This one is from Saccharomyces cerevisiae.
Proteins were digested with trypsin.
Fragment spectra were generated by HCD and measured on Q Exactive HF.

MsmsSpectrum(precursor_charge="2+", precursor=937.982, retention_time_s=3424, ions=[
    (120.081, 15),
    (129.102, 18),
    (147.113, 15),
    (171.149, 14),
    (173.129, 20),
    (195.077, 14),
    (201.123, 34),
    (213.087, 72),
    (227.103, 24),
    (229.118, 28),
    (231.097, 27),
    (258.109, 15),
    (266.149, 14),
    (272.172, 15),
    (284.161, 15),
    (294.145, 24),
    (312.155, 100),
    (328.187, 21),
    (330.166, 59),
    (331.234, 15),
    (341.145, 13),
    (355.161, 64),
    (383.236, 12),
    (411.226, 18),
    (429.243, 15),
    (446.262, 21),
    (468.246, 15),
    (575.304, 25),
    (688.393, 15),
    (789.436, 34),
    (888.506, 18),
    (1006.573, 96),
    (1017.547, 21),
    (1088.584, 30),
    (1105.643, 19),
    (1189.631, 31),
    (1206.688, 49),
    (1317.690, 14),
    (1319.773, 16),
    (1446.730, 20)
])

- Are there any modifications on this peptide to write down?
  The answer is no.

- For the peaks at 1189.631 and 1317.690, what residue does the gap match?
  Difference 128.059, in line with glutamine (Q) (residue mass 128.059).

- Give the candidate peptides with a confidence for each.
  ETVVEQTAEVTIEDALK - 99%

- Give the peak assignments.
    312.155 b3-H2O
  213.087 b2-H2O
  330.166 b3
  789.436 y7
  201.123 TV internal
  1189.631 y11
  1088.584 y10
  229.118 VE internal
  231.097 b2
  575.304 y5
  1017.547 y9
  446.262 y4
  328.187 VVE internal
  1446.730 y13
  173.129 TV-CO internal
  411.226 b4-H2O
  129.102 y1-H2O
  888.506 y8
  258.109 EQ internal
  147.113 y1
  331.234 y3
  688.393 y6
  1317.690 y12

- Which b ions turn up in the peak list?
  b2 and b3.

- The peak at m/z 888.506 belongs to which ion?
  m/z 888.506: y8, the last 8 residues (VTIEDALK), charge 1+.